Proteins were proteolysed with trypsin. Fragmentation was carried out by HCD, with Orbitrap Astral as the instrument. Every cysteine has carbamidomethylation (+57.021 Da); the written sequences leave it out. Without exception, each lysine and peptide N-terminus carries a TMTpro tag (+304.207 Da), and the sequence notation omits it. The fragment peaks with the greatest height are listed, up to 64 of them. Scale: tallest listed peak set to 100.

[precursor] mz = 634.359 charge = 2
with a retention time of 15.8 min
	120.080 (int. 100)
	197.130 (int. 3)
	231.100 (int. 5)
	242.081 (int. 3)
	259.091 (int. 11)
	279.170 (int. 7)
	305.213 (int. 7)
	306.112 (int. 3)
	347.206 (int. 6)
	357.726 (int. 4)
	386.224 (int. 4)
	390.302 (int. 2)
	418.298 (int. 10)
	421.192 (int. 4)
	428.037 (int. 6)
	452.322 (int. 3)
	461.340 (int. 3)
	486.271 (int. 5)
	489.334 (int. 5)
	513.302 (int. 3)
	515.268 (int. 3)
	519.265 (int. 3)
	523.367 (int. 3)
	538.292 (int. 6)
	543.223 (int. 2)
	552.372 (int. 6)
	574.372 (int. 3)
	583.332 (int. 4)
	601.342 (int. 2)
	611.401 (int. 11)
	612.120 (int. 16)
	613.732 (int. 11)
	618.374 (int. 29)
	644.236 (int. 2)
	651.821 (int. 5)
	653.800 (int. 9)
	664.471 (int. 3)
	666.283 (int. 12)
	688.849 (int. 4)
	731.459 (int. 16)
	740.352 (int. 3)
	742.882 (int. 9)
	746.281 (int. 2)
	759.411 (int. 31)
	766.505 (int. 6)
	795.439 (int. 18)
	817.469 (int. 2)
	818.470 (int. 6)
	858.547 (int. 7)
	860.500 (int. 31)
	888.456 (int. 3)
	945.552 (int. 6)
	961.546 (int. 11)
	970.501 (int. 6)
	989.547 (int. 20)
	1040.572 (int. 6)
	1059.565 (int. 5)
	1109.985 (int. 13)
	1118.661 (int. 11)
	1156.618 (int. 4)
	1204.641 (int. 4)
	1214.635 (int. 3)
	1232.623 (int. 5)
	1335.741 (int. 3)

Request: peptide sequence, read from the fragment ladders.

A neutral mass of 1266.703 Da follows from the precursor at m/z 634.359 with charge 2+.

The b ions, taken from the N-terminus, build up from a proton (1.007):
b1 418.298: +417.291 = L/I with the terminal +304.21
b2 489.334: +71.036 = A
b3 618.374: +129.040 = E
b4 731.459: +113.085 = L/I
b5 860.500: +129.041 = E
b6 989.547: +129.047 = E
Spacing between the final b ion and MH+ minus water: 260.15 = a gap that could be F + L/I

These singly charged ions give only part of the sequence: LAELEE[260.15]. Each L may be isoleucine.

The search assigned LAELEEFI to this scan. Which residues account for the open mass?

260.15 = FI (calculated 260.152)
Total: 1266.703 Da calculated, 1266.703 Da from the precursor.

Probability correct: 98%
Peak annotations: 120.08 [imm. F]; 279.17 [y2+]; 305.21 [intact tag]; 390.30 [a1+]; 418.30 [b1+]; 461.34 [a2+]; 489.33 [b2+]; 618.37 [b3+]; 731.46 [b4+]; 860.50 [b5+]; 961.55 [a6+]; 989.55 [b6+]